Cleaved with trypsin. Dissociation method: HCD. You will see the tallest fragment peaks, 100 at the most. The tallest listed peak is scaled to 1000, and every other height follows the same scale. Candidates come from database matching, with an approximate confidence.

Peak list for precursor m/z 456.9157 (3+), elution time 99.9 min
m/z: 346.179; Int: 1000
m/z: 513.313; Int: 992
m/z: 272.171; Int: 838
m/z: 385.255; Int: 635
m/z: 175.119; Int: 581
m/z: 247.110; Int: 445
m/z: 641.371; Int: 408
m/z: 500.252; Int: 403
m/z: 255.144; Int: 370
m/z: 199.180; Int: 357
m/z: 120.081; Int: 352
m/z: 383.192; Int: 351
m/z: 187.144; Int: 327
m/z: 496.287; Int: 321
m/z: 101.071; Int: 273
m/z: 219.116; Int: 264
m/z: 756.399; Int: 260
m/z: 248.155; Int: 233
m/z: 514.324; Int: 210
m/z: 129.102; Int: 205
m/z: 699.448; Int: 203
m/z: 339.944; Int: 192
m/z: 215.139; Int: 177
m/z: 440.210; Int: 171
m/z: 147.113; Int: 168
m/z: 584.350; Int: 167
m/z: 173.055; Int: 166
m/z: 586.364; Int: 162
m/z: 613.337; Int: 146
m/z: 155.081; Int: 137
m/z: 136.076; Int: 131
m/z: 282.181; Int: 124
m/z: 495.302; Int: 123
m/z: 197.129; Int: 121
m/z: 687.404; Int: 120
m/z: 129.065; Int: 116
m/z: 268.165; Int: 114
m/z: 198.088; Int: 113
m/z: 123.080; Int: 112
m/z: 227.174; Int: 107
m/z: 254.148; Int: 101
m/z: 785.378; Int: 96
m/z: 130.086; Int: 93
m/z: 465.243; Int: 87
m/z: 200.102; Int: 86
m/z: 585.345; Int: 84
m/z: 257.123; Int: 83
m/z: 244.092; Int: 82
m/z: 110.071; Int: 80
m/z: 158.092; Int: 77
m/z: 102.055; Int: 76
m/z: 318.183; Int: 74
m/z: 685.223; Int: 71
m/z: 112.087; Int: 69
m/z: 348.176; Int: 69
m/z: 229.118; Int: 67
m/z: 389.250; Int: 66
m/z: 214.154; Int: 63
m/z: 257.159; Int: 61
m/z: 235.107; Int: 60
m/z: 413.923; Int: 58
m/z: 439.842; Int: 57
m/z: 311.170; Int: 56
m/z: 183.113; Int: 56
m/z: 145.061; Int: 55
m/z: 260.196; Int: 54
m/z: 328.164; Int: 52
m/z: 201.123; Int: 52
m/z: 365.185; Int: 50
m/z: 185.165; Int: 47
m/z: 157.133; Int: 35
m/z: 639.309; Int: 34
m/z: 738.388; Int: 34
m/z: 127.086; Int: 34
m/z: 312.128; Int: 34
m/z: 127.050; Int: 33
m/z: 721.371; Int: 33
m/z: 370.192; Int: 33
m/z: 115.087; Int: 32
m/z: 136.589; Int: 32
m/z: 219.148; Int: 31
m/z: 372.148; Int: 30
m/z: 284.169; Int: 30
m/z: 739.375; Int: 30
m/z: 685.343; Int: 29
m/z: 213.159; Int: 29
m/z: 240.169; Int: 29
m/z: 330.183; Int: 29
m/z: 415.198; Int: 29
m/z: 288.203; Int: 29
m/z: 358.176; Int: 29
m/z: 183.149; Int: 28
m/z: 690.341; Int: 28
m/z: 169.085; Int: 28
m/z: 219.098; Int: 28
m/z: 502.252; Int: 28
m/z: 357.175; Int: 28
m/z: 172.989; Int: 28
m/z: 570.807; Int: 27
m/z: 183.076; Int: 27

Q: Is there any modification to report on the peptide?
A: Yes, the peptide is modified: oxidation on M1.

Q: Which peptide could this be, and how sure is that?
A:
1. M[Oxidation]VVPGLDGAQIPR, probability 99%

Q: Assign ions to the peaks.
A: imm(Q) 101.07, imm(R-17) 112.09, int(PG-28) 127.09, int(GA) 129.07, y2^2 136.59, int(DG-28) 145.06, int(PG) 155.08, y1-17 158.09, int(DG) 173.06, y1 175.12, b2-64 183.11, int(VP) 197.13, int(AQ) 200.10, int(LD-28) 201.12, a2 219.12, int(LD) 229.12, int(DGA) 244.09, b2 247.11, int(VPG) 254.15, y2-17 255.14, int(GAQ) 257.12, y4^2 257.16, int(PGL) 268.17, y2 272.17, b3-64 282.18, y5-17^2 284.17, a3 318.18, b3-18 328.16, b3 346.18, int(LDGA) 357.18, y7-17^2 370.19, int(DGAQ) 372.15, int(PGLD) 383.19, y3 385.26, int(PGLDG) 440.21, y4-18 495.30, y4-17 496.29, b5 500.25, y4 513.31, y5 584.35, a6 585.35, b6 613.34, y6 641.37, y7-18 738.39, y7-17 739.38, y7 756.40, b8 785.38

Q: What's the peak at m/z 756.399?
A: m/z 756.399 is assigned as y7, that is, the last 7 residues (DGAQIPR), charge 1+.

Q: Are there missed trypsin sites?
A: Missed cleavages: none.

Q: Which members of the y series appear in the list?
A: y1, y2, y3, y4, y5, y6 and y7.